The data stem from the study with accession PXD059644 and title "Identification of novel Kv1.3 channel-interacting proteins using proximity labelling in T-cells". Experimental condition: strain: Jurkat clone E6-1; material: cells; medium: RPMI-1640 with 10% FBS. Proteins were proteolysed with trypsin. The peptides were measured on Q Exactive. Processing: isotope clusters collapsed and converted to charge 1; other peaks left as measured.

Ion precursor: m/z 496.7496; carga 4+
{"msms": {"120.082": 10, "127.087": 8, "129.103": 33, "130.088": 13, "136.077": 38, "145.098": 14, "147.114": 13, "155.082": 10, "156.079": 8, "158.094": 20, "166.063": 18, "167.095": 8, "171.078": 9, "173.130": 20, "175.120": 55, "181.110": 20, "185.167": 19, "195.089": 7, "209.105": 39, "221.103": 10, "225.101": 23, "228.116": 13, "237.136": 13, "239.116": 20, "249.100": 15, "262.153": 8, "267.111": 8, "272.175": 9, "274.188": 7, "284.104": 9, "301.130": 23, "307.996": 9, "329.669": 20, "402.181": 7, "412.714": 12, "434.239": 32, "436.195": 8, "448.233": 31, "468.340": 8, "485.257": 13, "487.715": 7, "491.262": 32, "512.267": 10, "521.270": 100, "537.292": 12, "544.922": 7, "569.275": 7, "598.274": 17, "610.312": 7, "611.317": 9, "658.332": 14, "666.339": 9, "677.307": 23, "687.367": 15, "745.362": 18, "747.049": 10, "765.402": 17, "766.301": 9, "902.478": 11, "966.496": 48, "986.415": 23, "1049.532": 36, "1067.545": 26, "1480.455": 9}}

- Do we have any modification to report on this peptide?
  The answer is no.

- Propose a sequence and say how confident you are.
  HAFRPTNAATATSHSTASR, confident

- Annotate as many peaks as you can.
  imm. F = 120.082, y1-NH3 = 158.094, y1 = 175.120, a2 = 181.110, b2 = 209.105, internal SH = 225.101, y2 = 262.153, y6^2 = 329.669, b7^2 = 412.714, y4 = 434.239, b8^2 = 448.233, y5 = 521.270, b12-H2O^2 = 611.317, y6 = 658.332, y7 = 745.362, b9 = 966.496, b10-H2O = 1049.532, b10 = 1067.545

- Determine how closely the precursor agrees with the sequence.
  Referenced to the computed m/z of 496.7490, the error is +1.1 ppm.

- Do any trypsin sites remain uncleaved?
  Missed sites: 0.

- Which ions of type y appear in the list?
  y1, y2, y4, y5, y6 and y7.

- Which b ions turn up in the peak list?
  b2, b7, b8, b9 and b10.